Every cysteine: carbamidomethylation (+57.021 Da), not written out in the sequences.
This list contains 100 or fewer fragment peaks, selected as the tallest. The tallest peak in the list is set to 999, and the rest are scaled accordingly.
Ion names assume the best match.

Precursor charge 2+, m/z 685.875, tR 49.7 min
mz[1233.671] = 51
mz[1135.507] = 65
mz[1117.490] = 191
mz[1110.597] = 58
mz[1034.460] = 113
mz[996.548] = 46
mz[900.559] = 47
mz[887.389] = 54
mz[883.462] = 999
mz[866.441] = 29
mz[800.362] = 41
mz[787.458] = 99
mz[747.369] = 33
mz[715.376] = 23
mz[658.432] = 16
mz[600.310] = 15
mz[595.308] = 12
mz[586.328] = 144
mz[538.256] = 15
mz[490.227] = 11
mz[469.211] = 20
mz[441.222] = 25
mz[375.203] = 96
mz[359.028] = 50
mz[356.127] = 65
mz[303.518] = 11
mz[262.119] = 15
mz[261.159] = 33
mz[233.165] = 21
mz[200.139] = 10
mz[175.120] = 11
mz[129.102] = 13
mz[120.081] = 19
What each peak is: {"imm(F)": 120.081, "y1": 175.120, "a2": 233.165, "b2": 261.159, "internal FN": 262.119, "b3": 375.203, "y6": 586.328, "internal PAEPVT": 595.308, "y7": 715.376, "y9-NH3": 866.441, "y9": 883.462, "y10": 996.548, "y11": 1110.597}
Peptide: LFNLPAEPVTGGR
ID confidence: very strong
Could also be: none
Modified residues: none
Calculated mass: 1369.7354 Da
Share of listed intensity explained: 61%
Protein match: Ribosome biogenesis regulatory protein (CHLRE_01g020950v5, A0A2K3E650)
Position in protein: 70-82
Species: Chlamydomonas reinhardtii
Observed mass: 1369.735 Da
Order not fixed by the main ion series: L1-F2, P5-A6, P8-G12

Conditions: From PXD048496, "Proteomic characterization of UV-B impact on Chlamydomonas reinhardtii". Sample: Chlamydomonas reinhardtii. Sample conditions: material: cells, membrane-enriched pellet; treatment: control (UV-B blocked); time: 16 h; medium: High Salt Medium. Enzyme: trypsin. Note that the instrument was Q Exactive HF.